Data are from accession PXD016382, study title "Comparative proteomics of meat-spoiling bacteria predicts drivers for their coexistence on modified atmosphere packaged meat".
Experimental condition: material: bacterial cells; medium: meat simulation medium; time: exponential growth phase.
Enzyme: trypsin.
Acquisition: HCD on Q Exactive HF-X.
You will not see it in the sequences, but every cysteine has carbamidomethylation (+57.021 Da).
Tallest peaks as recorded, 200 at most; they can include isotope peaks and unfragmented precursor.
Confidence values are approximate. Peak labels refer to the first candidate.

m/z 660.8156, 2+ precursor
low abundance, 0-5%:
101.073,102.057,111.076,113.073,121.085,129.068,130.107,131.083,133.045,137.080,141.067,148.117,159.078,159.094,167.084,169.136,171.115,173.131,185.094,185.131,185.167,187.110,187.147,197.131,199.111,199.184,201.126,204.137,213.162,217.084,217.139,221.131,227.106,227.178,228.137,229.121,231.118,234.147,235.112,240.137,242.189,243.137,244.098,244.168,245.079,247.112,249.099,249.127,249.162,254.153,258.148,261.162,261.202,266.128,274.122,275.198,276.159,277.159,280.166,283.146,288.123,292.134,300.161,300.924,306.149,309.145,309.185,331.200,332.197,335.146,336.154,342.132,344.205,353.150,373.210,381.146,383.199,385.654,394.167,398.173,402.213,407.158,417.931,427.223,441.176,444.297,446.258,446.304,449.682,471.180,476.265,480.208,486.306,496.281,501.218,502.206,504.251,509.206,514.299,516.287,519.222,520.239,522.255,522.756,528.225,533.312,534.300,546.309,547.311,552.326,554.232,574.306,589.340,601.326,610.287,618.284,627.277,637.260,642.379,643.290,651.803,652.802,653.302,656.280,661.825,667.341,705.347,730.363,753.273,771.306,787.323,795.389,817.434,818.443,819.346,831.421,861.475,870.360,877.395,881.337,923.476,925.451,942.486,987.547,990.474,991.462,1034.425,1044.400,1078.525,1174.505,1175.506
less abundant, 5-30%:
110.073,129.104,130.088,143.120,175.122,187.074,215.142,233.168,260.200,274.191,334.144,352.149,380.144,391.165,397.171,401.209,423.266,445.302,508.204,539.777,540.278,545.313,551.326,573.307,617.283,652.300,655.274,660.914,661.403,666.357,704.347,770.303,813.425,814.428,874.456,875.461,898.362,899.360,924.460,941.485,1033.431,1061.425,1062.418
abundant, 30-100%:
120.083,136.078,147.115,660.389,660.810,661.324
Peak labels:
147.115	y1 +K
260.200	y2 +L
423.266	y3 +Y
551.326	y4 +Q
666.357	y5 +D
813.425	y6 +F
941.485	y7 +Q
539.777	y8++ +H
380.144	b3 +[Gln->pyro-Glu]-QMH
508.204	b4 +Q
655.274	b5 +F
770.303	b6 +D
385.654	b6++
898.362	b7 +Q
449.682	b7++
1061.425	b8 +Y
1174.505	b9 +L
129.104	y1-H2O
130.088	y1-NH3
242.189	y2-H2O
533.312	y4-H2O
534.300	y4-NH3
923.476	y7-H2O
924.460	y7-NH3
637.260	b5-H2O
753.273	b6-NH3
881.337	b7-NH3
441.176	b7-NH3++
1044.400	b8-NH3
352.149	a3
480.208	a4
627.277	a5
1033.431	a8
651.803	p-H2O++
652.300	p-NH3++
660.810	p++
244.098	internal DQ
249.162	internal YL-CO
266.128	internal HQ
277.159	internal YL
292.134	internal QY
391.165	internal QFD
397.171	internal MHQ
407.158	internal DQY
528.225	internal HQFD
554.232	internal FDQY
101.073	immonium Q
110.073	immonium H
120.083	immonium F
136.078	immonium Y
111.076	immonium H isotope
121.085	immonium F isotope
130.107	y1-H2O isotope
137.080	immonium Y isotope
148.117	y1 isotope
261.202	y2 isotope
353.150	a3 isotope
381.146	b3 isotope
398.173	internal MHQ isotope
509.206	b4 isotope
540.278	y8++ isotope
552.326	y4 isotope
652.802	p-NH3++ isotope
653.302	p-NH3++ 2nd isotope
656.280	b5 isotope
771.306	b6 isotope
814.428	y6 isotope
899.360	b7 isotope
942.486	y7 isotope
1175.506	b9 isotope
Peptide: [Gln->pyro-Glu]-QMHQFDQYLK
Probability: 99%
Next best: none
Precursor error: +15.0 ppm
Bond coverage: 8 of 9
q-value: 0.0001
From protein: Ribosomal RNA small subunit methyltransferase G (rsmG, A0AAW9JVH6)
Residues: 21-30
Neutral mass: 1319.617 Da
Residues whose order the peaks leave open: Q1-M2